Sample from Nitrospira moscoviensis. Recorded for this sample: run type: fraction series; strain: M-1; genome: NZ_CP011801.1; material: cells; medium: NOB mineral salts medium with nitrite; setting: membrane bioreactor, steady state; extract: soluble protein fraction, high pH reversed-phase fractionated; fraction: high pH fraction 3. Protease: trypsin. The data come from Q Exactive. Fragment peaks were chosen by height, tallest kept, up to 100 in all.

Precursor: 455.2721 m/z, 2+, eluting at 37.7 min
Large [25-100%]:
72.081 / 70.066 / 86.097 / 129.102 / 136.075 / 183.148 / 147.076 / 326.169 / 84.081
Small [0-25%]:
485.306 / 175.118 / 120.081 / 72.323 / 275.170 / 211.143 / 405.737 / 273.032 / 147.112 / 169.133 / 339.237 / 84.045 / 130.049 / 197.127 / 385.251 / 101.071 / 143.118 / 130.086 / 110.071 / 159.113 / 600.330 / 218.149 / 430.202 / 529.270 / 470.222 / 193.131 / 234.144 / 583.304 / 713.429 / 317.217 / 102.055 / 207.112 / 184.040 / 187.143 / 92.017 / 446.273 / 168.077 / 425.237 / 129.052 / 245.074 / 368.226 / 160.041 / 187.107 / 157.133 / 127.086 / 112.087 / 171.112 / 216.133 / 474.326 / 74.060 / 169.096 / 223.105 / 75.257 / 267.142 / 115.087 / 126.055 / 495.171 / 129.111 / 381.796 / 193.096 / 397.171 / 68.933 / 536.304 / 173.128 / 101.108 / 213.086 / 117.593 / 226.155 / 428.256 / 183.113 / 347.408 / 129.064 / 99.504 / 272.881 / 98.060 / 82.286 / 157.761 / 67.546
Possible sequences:
  VPIDPLKQ: 98%
PTMs: none; Elemental formula: C42H72N10O12; Theoretical neutral mass: 908.5331 Da; Precursor error: -3.8 ppm; Explained intensity: 57%; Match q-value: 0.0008; Source protein: Bacteriophage T5 Orf172 DNA-binding domain-containing protein (NITMOv2_1970, A0A0K2GCR8); Organism: Nitrospira moscoviensis
Peak labels: 147.076 = y1+, 275.170 = y2+, 485.306 = y4+, 600.330 = y5+, 405.737 = y7++, 197.127 = b2+, 425.237 = b4+, 129.064 = y1-H2O+, 130.049 = y1-NH3+, 583.304 = y5-NH3+, 169.133 = a2+, 183.148 = int. PI-CO, 211.143 = int. PI, 213.086 = int. DP, 326.169 = int. PID, 339.237 = int. PLK, 536.304 = int. PIDPL, 70.066 = immonium P, 72.081 = immonium V, 84.045 = immonium Q-NH3, 84.081 = immonium K-NH3, 86.097 = immonium L/I, 101.071 = immonium Q, 101.108 = immonium K